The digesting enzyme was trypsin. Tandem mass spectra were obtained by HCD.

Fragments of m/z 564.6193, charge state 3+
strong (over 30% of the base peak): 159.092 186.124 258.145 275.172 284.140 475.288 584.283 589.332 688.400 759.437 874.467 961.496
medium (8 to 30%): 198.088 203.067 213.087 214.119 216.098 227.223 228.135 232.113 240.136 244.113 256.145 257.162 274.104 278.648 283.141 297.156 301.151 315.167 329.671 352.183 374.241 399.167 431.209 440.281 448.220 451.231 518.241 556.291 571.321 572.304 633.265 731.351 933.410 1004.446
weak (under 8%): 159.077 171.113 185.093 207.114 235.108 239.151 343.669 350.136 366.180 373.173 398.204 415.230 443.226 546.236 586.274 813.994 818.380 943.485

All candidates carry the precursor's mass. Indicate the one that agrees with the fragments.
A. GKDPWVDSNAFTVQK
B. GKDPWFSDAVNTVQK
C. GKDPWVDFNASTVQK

B, GKDPWFSDAVNTVQK. The number of matched b and y ions is 7 for A, 17 for B and 7 for C.

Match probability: 99%
Explained peaks: 159.092 -> immonium W, 171.113 -> int(AV), 185.093 -> int(DP-CO), 186.124 -> b2, 198.088 -> int(NT-H2O), 203.067 -> int(SD), 207.114 -> int(FS-CO), 213.087 -> int(DP), 214.119 -> int(VN), 216.098 -> int(NT), 228.135 -> int(VQ), 235.108 -> int(FS), 256.145 -> int(PW-CO), 257.162 -> y2-H2O, 258.145 -> y2-NH3, 274.104 -> int(SDA), 275.172 -> y2, 283.141 -> b3-H2O, 284.140 -> int(PW), 297.156 -> int(VNT-H2O), 301.151 -> b3, 315.167 -> int(VNT), 350.136 -> int(FSD), 366.180 -> b6²⁺, 373.173 -> int(SDAV), 374.241 -> y3, 398.204 -> b4, 399.167 -> int(DPW), 431.209 -> int(PWF), 443.226 -> int(NTVQ), 475.288 -> y4, 518.241 -> int(PWFS), 546.236 -> int(DPWF), 556.291 -> a5, 571.321 -> y5-H2O, 572.304 -> y5-NH3, 584.283 -> b5, 589.332 -> y5, 633.265 -> int(PWFSD), 688.400 -> y6, 731.351 -> b6, 759.437 -> y7, 818.380 -> b7, 874.467 -> y8, 933.410 -> b8, 943.485 -> y9-H2O, 961.496 -> y9, 1004.446 -> b9